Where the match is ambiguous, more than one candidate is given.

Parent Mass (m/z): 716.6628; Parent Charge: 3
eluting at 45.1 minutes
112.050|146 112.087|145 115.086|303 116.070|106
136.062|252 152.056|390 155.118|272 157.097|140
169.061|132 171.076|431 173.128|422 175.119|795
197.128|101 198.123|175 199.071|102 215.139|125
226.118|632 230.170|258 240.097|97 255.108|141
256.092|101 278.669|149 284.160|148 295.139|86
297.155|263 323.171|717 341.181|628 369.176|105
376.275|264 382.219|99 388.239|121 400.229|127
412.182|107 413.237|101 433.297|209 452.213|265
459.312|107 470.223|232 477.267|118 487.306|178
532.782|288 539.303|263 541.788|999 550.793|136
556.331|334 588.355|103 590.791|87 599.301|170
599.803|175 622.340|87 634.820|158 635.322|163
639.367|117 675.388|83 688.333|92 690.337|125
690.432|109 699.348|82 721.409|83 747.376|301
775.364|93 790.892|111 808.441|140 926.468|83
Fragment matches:
y1: 376.275
y2: 433.297
b2: 388.239
b4: 556.331
cleaved tag: 230.170
Putative IDs: {"[TMT6plex]-TGPAPATAGFY[Phospho]EY[Phospho]GK[TMT6plex]": "high"}
Modified residues: a TMT 6/10/11-plex tag on the N-terminus, phosphorylation on Y11, phosphorylation on Y13 and a TMT 6/10/11-plex tag on K15
Calculated mass: 2146.9783 Da
Error: -5.5 ppm
Intensity explained: 9%
Bonds covered: 4 of 14
Observed mass: 2146.967 Da

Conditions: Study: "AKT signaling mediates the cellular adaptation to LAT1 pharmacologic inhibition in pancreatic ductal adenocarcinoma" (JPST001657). Sample from Homo sapiens. Digest: trypsin. Source instrument: Q Exactive.